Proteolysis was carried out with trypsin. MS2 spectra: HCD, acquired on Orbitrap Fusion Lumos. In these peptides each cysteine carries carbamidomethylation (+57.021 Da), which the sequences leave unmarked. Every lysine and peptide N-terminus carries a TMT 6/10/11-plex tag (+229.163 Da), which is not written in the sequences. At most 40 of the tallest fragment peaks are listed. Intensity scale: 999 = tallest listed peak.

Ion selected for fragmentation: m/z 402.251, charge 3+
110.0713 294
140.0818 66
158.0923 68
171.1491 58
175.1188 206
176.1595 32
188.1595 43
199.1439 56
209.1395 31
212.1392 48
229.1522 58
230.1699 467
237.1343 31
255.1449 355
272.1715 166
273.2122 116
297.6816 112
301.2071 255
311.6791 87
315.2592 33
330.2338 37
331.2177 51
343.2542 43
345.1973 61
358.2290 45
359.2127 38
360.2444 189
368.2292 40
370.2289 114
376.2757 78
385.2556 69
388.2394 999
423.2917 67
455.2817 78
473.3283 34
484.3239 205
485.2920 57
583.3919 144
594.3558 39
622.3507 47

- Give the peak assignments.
  175.1188 is y1 | 272.1715 is y2 | 385.2556 is y3 | 484.3239 is y4 | 583.3919 is y5 | 301.2071 is b1 | 388.2394 is b2 | 485.2920 is b3 | 622.3507 is b4 | 311.6791 is b4++ | 158.0923 is y1-NH3 | 255.1449 is y2-NH3 | 368.2292 is y3-NH3 | 370.2289 is b2-H2O | 273.2122 is a1 | 360.2444 is a2 | 594.3558 is a4 | 171.1491 is internal-VV-CO | 199.1439 is internal-VV | 209.1395 is internal-HV-CO | 237.1343 is internal-HV | 110.0713 is immonium H | 230.1699 is cleaved tag

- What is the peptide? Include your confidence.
  ASPHVVLPR, 0.99

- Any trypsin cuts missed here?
  None were missed.